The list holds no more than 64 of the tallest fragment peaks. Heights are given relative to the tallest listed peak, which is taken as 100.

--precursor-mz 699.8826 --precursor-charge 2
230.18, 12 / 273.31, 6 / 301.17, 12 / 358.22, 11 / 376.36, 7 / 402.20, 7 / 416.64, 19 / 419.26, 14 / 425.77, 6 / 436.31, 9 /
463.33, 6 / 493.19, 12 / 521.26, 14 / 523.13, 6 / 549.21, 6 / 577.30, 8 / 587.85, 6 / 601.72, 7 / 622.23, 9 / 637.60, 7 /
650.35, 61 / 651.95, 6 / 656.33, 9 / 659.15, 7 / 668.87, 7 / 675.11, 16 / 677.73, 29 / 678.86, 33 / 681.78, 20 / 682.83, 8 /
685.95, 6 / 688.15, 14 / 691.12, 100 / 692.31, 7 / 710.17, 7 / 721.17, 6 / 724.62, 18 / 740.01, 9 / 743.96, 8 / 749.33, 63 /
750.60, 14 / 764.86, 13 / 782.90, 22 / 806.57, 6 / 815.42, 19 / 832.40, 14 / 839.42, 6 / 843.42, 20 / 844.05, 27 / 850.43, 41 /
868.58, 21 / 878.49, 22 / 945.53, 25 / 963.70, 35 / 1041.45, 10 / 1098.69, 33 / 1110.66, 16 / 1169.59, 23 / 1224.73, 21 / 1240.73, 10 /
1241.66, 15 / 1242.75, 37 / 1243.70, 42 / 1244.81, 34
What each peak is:
436.31: y3 +FNR
549.21: y4 +I
878.49: y7 +EVT
1041.45: y8 +Y
1098.69: y9 +G
301.17: b1 +[+229.1629]-A
358.22: b2 +G
521.26: b3 +Y
850.43: b6 +EVT
963.70: b7 +I
1110.66: b8 +F
1224.73: b9 +N
419.26: y3-NH3
832.40: b6-H2O
945.53: b7-H2O
273.31: a1
493.19: a3
622.23: a4
650.35: y5 or b4
749.33: y6 or b5
691.12: parent-H2O 2+
Peptide call: [+229.1629]-AGYEVTIFNR
Probability: 99%
Calculated monoisotopic mass: 1397.7506 Da
Explained intensity: 47%
Protein: 2-hydroxy-3-oxopropionate reductase (PAPYR_5753, A0ABQ8UJZ9)
Protein's organism: Paratrimastix pyriformis
Precursor neutral mass: 1397.751 Da
Order not shown by the fragments: E4-T6

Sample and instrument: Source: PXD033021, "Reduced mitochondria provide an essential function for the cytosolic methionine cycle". organism=Paratrimastix pyriformis. Experimental condition: material: cells; tmt channels: differential centrifugation subcellular fractions (LOPIT). Digestion was done with trypsin. For these measurements the instrument was Orbitrap Fusion and fragmentation was done by CID. MS2 resolution: low (0.5 m/z tolerance).